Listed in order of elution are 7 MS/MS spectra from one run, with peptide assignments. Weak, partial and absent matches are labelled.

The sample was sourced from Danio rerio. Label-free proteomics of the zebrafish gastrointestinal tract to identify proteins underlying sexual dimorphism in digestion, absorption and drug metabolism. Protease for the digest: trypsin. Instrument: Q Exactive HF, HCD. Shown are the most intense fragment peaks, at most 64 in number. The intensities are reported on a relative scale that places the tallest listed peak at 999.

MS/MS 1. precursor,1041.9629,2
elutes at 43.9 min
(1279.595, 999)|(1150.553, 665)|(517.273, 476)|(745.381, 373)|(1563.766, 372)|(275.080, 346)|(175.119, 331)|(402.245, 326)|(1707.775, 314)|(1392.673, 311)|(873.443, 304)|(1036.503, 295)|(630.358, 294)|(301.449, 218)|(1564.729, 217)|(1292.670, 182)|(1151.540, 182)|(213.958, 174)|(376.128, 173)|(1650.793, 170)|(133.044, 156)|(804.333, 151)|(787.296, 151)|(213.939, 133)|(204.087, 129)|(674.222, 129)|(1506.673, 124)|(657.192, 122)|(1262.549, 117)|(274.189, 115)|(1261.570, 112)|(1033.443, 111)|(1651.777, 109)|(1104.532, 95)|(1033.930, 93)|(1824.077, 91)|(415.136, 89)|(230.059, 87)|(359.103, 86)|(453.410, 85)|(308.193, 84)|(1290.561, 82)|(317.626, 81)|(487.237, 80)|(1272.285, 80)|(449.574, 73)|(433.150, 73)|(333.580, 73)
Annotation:
ion	m/z
y1 +R	175.119
y2 +V	274.189
y3 +Q	402.245
y4 +N[Deamidated]	517.273
y5 +I	630.358
y6 +D	745.381
y7 +Q	873.443
y8 +Y	1036.503
y9 +N	1150.553
y10 +E	1279.595
y11 +I	1392.673
y13 +GN	1563.766
y14 +S	1650.793
y15 +G	1707.775
b2 +C[Carbamidomethyl]N	275.080
b3 +T	376.128
b4 +G	433.150
b8	804.333
y10-H2O	1261.570
y10-NH3	1262.549
b3-NH3	359.103
b4-H2O	415.136
b7-NH3	674.222
b8-NH3	787.296
a1	133.044
prec-NH3^2	1033.443
Hits:
1. C[Carbamidomethyl]NTGSGNIENYQDIN[Deamidated]QVR (confidence 0.98)
Mods: carbamidomethylation on C1 and deamidation on N15; Formula: C83H131N27O34S; Precursor error: +1.9 ppm; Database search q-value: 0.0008; Source protein: Alpha-amylase (amy2a, Q6P5J0); Location: 156-173; Precursor neutral mass: 2081.911 Da

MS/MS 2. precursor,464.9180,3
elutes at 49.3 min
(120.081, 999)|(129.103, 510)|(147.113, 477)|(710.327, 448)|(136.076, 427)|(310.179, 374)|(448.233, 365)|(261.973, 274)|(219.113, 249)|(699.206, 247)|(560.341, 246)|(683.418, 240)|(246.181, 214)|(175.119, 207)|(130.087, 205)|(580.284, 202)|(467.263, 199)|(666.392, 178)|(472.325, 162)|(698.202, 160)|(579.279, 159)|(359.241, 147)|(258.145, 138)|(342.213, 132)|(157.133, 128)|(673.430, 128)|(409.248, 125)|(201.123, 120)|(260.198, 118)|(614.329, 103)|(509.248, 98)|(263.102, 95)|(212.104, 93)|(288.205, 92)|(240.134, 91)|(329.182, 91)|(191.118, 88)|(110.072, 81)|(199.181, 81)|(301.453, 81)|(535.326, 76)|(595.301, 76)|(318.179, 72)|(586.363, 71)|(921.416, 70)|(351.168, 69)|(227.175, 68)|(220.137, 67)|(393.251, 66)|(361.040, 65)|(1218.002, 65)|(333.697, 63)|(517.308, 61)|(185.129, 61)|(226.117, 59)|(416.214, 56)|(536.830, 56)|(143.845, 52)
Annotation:
ion	m/z
y1 +R	175.119
y2 +I	288.205
y3 +A	359.241
y4 +L	472.325
y5 +N	586.363
y6 +P	683.418
y6^2	342.213
b3 +RYQ	448.233
b4 +F	595.301
b5 +D	710.327
b7 +PN	921.416
y6-NH3	666.392
y6-NH3^2	333.697
b8-NH3^2	509.248
F immonium	120.081
Y immonium	136.076
Hits:
1. RYQFDPNLAIR (confidence 0.99)
Mods: none; Formula: C63H97N19O17; Precursor error: +0.9 ppm; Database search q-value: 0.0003; Source protein: Ecm29 proteasome adaptor and scaffold (ecpas, B8A5L1); Location: 1113-1123; Precursor neutral mass: 1391.732 Da

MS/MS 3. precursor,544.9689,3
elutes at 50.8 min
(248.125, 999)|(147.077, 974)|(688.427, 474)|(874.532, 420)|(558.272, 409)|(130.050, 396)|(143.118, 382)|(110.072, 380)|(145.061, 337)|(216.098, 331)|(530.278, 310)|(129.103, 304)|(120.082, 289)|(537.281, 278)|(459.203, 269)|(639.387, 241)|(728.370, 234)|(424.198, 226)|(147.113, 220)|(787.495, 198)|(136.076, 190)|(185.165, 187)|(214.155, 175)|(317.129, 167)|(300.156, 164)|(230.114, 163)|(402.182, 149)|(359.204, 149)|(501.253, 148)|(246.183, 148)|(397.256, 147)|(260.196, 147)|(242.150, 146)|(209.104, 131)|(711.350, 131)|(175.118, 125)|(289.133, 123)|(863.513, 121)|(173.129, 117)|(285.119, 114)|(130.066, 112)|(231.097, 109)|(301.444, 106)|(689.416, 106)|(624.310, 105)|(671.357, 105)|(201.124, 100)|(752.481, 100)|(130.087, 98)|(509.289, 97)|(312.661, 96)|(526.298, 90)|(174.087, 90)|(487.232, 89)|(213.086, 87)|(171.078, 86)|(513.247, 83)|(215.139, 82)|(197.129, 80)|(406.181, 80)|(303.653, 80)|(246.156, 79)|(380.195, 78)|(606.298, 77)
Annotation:
ion	m/z
y1 +K	147.113
y2 +L	260.196
y3 +H	397.256
y4 +E	526.298
y5 +L	639.387
y6 +L	752.481
b2 +HA	209.104
b4 +SQ	424.198
b5 +L	537.281
b6 +S	624.310
b6^2	312.661
y1-H2O	129.103
y1-NH3	130.087
y7-NH3	863.513
b4-H2O	406.181
b6-H2O	606.298
b6-H2O^2	303.653
internal-LEH	380.195
H immonium	110.072
Hits:
1. HASQLSQQLLEHLK picked at isotope +1 (confidence 0.99)
Mods: none; Formula: C71H118N22O22; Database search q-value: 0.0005; Source protein: Pyridoxal-dependent decarboxylase domain-containing protein 1 (pdxdc1, Q66HY8); Location: 343-356; Precursor neutral mass: 1631.885 Da (M+1 peak)

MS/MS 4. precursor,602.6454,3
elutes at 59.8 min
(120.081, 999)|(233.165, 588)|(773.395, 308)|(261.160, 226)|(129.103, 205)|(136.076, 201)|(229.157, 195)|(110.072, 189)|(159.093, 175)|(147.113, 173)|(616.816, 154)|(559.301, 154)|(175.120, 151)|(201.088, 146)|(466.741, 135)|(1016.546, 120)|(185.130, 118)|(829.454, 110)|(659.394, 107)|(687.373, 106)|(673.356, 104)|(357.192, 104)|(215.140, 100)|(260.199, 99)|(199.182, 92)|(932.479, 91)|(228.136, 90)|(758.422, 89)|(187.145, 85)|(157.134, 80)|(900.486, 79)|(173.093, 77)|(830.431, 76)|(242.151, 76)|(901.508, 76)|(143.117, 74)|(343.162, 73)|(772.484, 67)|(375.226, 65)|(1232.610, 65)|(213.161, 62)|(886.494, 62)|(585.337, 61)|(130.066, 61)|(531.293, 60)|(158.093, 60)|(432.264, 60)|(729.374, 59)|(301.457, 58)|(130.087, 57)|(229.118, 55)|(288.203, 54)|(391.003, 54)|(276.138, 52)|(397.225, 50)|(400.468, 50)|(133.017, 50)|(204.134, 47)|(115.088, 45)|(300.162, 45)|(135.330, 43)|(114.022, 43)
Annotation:
ion	m/z
y1 +R	175.120
y2 +L	288.203
y4 +EN	531.293
y5 +K	659.394
y6 +I	772.484
y7 +E	901.508
y8 +N[Deamidated]	1016.546
y9^2 +T	559.301
y10 +D	1232.610
y10^2	616.816
y11^2 +L	673.356
y13^2 +AE	773.395
b2 +FL	261.160
y1-NH3	158.093
y12-NH3^2	729.374
a2	233.165
internal-LA-CO	157.134
internal-AE-CO	173.093
internal-LA	185.130
internal-AE	201.088
internal-NL	228.136
internal-LD	229.118
F immonium	120.081
Hits:
1. FLAELDTN[Deamidated]EIKENLR (confidence 0.98)
Mods: deamidation on N8; Formula: C79H128N20O28; Precursor error: -3.5 ppm; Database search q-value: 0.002; Source protein: Aminopeptidase NAALADL1 (naaladl1, A2BGQ8); Location: 52-66; Precursor neutral mass: 1804.914 Da

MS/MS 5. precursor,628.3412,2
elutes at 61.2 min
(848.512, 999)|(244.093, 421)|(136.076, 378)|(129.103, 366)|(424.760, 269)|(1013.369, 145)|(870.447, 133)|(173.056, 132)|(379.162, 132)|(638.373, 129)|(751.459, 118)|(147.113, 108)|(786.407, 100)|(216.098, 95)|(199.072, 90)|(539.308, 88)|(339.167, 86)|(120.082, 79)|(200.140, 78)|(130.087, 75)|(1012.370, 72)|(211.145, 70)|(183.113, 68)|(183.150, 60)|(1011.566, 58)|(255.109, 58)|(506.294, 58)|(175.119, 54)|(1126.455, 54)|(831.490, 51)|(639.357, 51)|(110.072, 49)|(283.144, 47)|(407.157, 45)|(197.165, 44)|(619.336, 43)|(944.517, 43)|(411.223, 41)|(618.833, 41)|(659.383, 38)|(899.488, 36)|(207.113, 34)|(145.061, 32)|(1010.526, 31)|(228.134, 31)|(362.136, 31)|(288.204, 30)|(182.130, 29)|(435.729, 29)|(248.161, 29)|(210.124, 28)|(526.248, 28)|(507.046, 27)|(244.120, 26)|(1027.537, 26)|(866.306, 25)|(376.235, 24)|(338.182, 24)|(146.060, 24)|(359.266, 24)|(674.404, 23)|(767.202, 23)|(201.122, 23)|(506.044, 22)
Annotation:
ion	m/z
y1 +K	147.113
y2 +T	248.161
y3 +Y	411.223
y4 +D	526.248
y6 +FL	786.407
y7 +I	899.488
y8 +Q	1027.537
b2 +QV	228.134
y1-H2O	129.103
y1-NH3	130.087
y8-NH3	1010.526
b2-H2O	210.124
b3-H2O	338.182
b3-NH3	339.167
a2	200.140
prec-H2O^2	618.833
F immonium	120.082
Y immonium	136.076
prec-H2O^2+i	619.336
Hits:
1. QVQIFLDYTK picked at isotope +1 (confidence 0.95)
Mods: none; Formula: C59H91N13O17; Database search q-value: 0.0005; Source protein: Sodium/nucleoside cotransporter 1 isoform X1 (slc28a1, A0AC58HUD0); Location: 235-244; Precursor neutral mass: 1254.668 Da (M+1 peak)

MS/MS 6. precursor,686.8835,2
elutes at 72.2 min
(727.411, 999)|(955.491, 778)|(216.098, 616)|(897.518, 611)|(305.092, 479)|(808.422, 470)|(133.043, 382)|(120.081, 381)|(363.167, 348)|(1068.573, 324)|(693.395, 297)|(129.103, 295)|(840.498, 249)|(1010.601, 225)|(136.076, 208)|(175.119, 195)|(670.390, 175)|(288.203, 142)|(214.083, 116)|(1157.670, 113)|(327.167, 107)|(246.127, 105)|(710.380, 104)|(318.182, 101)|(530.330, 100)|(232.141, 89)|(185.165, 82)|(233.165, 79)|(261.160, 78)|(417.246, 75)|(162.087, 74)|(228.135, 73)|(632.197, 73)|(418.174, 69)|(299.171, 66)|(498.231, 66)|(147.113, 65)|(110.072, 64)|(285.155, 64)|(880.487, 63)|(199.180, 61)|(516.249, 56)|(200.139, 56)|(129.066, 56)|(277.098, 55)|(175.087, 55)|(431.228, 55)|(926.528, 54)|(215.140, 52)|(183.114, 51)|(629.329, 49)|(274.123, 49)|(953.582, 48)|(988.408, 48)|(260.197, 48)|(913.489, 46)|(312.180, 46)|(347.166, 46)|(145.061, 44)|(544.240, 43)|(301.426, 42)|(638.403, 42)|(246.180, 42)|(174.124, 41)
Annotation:
ion	m/z
y1 +R	175.119
y2 +D[Carbamidomethyl]	347.166
y6	727.411
y7 +L	840.498
y8 +G	897.518
y9 +L	1010.601
y10 +F	1157.670
b2 +TN	216.098
b3 +F	363.167
y6-NH3	710.380
y8-NH3	880.487
b5-NH3	516.249
b6-NH3	629.329
internal-FLG	318.182
F immonium	120.081
Hits:
1. TNFLGLPALVD[Carbamidomethyl]R (confidence 0.75)
2. none of these (confidence 0.25)
Precursor neutral mass: 1371.752 Da

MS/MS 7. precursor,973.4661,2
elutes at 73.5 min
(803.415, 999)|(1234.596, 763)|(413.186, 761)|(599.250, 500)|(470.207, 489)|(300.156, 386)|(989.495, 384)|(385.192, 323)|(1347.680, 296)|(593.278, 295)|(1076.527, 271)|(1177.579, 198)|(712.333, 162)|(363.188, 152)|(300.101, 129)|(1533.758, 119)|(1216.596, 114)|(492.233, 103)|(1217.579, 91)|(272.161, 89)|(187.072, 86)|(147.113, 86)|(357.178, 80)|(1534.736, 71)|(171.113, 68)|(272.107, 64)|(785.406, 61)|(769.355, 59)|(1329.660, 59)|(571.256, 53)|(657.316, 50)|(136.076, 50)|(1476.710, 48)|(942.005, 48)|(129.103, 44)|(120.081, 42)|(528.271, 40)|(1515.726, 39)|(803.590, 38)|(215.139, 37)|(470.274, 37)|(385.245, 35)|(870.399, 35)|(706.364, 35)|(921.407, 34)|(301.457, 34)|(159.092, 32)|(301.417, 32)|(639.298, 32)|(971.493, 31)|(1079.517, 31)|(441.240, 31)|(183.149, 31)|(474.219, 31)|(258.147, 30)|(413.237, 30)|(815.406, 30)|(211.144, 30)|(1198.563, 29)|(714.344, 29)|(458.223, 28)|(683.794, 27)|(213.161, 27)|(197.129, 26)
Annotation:
ion	m/z
y1 +K	147.113
y3 +SE	363.188
y4 +E	492.233
y5 +T	593.278
y6 +I	706.364
y7 +P	803.415
y8 +W	989.495
y9 +S	1076.527
y10 +T	1177.579
y11 +G	1234.596
y12 +I	1347.680
y13 +E	1476.710
b3 +C[Pyro-carbamidomethyl]GV	300.101
b4 +I	413.186
b5 +G	470.207
b6 +E	599.250
b7 +I	712.333
b8 +G	769.355
b9 +T	870.399
y1-H2O	129.103
y2-H2O	258.147
y4-H2O	474.219
y7-H2O	785.406
y8-H2O	971.493
y11-H2O	1216.596
y11-NH3	1217.579
y12-H2O	1329.660
y14-H2O	1515.726
y15-NH3^2	815.406
a3	272.107
a4	385.192
a6	571.256
internal-IG	171.113
internal-PI-CO	183.149
internal-GE	187.072
internal-IT-H2O	197.129
internal-PI	211.144
internal-VI	213.161
internal-IT	215.139
internal-IGT	272.161
internal-IGE	300.156
internal-GEIG	357.178
internal-IGEI	413.237
internal-PITES	528.271
W immonium	159.092
Hits:
1. C[Pyro-carbamidomethyl]GVIGEIGTSWPITESEK (confidence 0.70)
2. none of these (confidence 0.30)
Precursor neutral mass: 1944.918 Da